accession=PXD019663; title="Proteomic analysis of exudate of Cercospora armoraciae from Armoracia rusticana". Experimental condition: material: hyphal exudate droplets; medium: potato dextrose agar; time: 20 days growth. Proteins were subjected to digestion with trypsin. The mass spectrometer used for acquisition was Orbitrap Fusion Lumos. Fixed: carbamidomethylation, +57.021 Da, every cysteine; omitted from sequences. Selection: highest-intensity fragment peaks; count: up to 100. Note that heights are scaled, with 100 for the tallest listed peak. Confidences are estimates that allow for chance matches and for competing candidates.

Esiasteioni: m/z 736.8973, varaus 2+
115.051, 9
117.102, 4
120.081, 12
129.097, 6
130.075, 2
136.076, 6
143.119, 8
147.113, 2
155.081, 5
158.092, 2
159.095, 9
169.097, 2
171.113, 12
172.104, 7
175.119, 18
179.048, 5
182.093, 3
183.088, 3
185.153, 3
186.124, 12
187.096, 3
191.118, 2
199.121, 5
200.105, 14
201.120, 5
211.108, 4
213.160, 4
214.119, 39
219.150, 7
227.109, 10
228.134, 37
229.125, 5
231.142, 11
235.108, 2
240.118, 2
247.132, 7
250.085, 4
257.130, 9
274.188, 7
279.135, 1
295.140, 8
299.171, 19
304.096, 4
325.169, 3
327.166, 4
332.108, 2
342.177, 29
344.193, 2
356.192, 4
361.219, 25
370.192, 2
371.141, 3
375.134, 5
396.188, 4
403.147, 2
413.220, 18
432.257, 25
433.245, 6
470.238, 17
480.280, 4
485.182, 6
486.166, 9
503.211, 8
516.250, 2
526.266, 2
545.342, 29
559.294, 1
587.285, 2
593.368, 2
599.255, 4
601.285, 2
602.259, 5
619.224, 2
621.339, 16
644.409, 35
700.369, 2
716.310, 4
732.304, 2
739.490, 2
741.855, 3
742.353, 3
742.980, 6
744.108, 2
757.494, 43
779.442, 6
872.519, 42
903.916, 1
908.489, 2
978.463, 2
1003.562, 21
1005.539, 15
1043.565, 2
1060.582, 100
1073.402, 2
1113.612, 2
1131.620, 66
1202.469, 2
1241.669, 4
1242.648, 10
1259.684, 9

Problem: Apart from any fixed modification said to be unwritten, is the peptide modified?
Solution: Yes. Modification entry: carbamylation on the N-terminus.

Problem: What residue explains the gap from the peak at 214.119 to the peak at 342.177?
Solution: The gap comes to 128.058. The residue that fits is glutamine (Q), residue mass 128.059.

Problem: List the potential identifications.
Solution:
* [Carbamyl]-AVQAGMDIVLASVR - 0.85

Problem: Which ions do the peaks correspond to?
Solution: 115.051 (b1) | 158.092 (y1-17) | 175.119 (y1) | 186.124 (a2) | 200.105 (internal QA) | 213.160 (internal IV) | 214.119 (b2) | 228.134 (internal VQ) | 274.188 (y2) | 299.171 (internal VQA) | 304.096 (internal GMD) | 342.177 (b3) | 344.193 (y3-17) | 356.192 (internal VQAG) | 361.219 (y3) | 375.134 (internal AGMD) | 396.188 (b4-17) | 432.257 (y4) | 470.238 (b5) | 545.342 (y5) | 621.339 (y12-18^2) | 644.409 (y6) | 716.310 (b7) | 739.490 (y7-18) | 757.494 (y7) | 872.519 (y8) | 1003.562 (y9) | 1043.565 (y10-17) | 1060.582 (y10) | 1113.612 (y11-18) | 1131.620 (y11) | 1241.669 (y12-18) | 1242.648 (y12-17) | 1259.684 (y12)

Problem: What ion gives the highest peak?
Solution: m/z 1060.582 = y10; the last 10 residues (GMDIVLASVR), charge 1+.

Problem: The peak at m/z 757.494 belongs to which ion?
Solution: Identity of m/z 757.494: y7 - the last 7 residues (IVLASVR), charge 1+.

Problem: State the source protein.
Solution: Glycoside hydrolase family 3 N-terminal domain-containing protein (CKM354_000657800, A0A9P3CIF9, Cercospora kikuchii), residues 303 to 316 (other genes whose proteins hold it: 1).